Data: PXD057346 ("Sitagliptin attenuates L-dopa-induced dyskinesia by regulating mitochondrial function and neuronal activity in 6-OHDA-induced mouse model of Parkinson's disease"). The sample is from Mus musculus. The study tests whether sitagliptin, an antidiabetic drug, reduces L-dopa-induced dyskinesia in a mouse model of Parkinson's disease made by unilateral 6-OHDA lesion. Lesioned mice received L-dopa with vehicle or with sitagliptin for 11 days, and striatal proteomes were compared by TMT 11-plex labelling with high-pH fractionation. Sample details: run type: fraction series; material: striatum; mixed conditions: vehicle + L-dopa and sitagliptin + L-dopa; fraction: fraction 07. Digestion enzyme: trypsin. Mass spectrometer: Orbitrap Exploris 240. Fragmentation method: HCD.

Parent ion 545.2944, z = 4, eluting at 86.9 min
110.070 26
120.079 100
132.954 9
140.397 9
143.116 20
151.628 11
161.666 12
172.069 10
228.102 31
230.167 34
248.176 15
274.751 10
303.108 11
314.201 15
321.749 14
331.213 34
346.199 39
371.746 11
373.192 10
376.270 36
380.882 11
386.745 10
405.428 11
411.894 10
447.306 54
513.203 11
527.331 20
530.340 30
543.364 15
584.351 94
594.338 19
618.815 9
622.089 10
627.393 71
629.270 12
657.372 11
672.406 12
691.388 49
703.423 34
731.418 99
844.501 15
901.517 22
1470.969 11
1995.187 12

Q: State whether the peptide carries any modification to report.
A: Yes. Modification list: a TMT 6/10/11-plex tag on the N-terminus, oxidation on M15 and a TMT 6/10/11-plex tag on K17.

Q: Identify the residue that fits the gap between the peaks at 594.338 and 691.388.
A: gap=97.050; residue=proline (P); residue mass=97.053

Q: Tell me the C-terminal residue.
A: Residue: lysine (K).

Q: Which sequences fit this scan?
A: [TMT6plex]-TPVGFIGLGNMGNPM[Oxidation]AK[TMT6plex]
Confidence: secure

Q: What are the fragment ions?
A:
- Imm-F, 120.079
- int(GN), 172.069
- tag ion, 230.167
- int(GNM), 303.108
- y4-CH4SO++, 314.201
- b1, 331.213
- y4++, 346.199
- y1, 376.270
- y2, 447.306
- b3, 527.331
- y3-CH4SO, 530.340
- b4, 584.351
- y3, 594.338
- y4-CH4SO, 627.393
- y4, 691.388
- a5, 703.423
- b5, 731.418
- b6, 844.501
- b7, 901.517

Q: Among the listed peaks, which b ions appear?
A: b1, b3, b4, b5, b6 and b7.

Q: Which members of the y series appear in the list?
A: y1, y2, y3 and y4.